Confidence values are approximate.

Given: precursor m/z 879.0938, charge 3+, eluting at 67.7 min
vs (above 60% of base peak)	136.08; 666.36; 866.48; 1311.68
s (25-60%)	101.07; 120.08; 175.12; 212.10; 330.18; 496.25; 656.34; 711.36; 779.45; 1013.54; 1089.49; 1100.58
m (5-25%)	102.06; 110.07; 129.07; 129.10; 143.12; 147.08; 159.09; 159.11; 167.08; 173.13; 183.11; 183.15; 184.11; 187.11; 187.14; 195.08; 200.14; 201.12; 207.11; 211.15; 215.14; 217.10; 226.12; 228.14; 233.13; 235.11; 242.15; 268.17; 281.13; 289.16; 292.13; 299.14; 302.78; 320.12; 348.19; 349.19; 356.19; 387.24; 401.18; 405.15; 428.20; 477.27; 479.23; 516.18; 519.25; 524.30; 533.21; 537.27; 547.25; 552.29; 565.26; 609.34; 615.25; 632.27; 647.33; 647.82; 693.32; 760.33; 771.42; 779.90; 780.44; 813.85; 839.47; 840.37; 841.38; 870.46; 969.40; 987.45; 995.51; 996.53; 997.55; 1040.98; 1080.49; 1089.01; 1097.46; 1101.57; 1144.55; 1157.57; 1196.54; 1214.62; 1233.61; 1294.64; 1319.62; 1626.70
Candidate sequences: {"SSYGGIQM(+15.99)EQVQPNSFSLGIFSSR": "confident, 99%"}
Chemical formula: C114H175N31O39S
Intensity explained: 66%
Bond coverage: 17 of 23
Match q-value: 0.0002
Organism: Rattus norvegicus
Ion assignments:
101.07	Q immonium
102.06	E immonium
120.08	F immonium
136.08	Y immonium
147.08	a2
173.13	internal SL-CO
175.12	y1
183.11	internal SL-H2O
184.11	internal PN-CO
200.14	internal QV-CO
201.12	internal SL
207.11	internal SF-CO
212.10	internal PN
217.10	internal SF-H2O
226.12	internal QP
228.14	internal QV
235.11	internal SF
242.15	internal IQ
281.13	internal PNS-H2O
299.14	internal PNS
320.12	b3-H2O
330.18	internal FSL-H2O
348.19	internal FSL
349.19	y3
356.19	internal QVQ
405.15	internal QM(+15.99)E
479.23	y4-NH3
496.25	y4
537.27	a6
547.25	b6-H2O
565.26	b6
609.34	y5
647.33	y12-H2O^2
647.82	y12-NH3^2
656.34	y12^2
666.36	y6
693.32	b7
711.36	y13-H2O^2
779.45	y7
840.37	b8
866.48	y8
969.40	b9
996.53	y9-NH3
1013.54	y9
1097.46	b10
1100.58	y10
1196.54	b11
1214.62	y11
1294.64	y12-NH3
1311.68	y12

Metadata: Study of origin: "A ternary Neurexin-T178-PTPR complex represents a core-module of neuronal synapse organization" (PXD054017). Species listed for the study: Mus musculus and Rattus norvegicus. Protease: trypsin. Ions fragmented via HCD.